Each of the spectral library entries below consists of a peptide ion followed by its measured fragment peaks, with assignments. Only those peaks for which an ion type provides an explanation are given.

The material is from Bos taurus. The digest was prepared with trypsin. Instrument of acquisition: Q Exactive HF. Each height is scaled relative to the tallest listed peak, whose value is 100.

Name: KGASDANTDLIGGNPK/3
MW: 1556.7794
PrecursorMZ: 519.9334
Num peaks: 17
120.0809 10 b3-H2O 2+
129.1022 41 y1-H2O
130.0857 13 y1-NH3
147.1128 29 y1
226.1538 9 y2-H2O
244.1655 26 y2
364.1704 9 b8-H2O 2+
373.1754 7 b8 2+
421.6843 7 b9-H2O 2+
459.2180 10 b5
472.2500 100 y5
530.2574 9 b6
585.3358 47 y6
644.2962 11 b7
698.4149 12 y7
860.3723 46 b9
973.4638 23 b10
Estimated confidence: 0.99